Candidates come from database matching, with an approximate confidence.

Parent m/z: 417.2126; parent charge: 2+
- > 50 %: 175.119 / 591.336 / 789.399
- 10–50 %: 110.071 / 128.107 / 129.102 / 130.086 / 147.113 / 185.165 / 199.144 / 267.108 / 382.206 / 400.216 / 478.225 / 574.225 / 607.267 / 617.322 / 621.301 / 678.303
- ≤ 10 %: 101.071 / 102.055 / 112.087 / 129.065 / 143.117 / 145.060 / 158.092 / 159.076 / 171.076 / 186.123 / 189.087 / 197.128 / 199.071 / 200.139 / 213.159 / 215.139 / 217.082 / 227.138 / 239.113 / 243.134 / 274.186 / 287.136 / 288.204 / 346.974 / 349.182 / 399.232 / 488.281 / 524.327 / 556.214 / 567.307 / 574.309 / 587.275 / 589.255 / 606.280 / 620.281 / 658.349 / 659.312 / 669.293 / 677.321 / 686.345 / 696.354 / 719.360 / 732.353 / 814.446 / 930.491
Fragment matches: 147.113: y1, 567.307: y5, 696.354: y6, 267.108: b2, 574.225: b5, 129.102: y1-H2O, 130.086: y1-NH3, 556.214: b5-H2O, 669.293: b6-H2O, 239.113: a2, 102.055: imm E, 110.071: imm H
Rank 1: HEYGSIK (fairly confident, 95%)
Precursor error: +3.3 ppm | Share of listed intensity explained: 22% | Backbone bonds with an ion: 4 of 6 | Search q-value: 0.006 | Neutral mass: 832.411 Da

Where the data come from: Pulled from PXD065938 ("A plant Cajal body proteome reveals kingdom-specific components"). Species sampled: Nicotiana benthamiana. Sample conditions: material: leaf nuclear fractions and isolated Cajal bodies; extract: fluorescence-activated sorted nuclei and particles, crosslink reversed; method: label-free, Orbitrap Exploris 480, top20 HCD; pooled peak list. Protein cleavage by trypsin. Where isotope peaks gave a fragment's charge, it was converted to its singly charged m/z.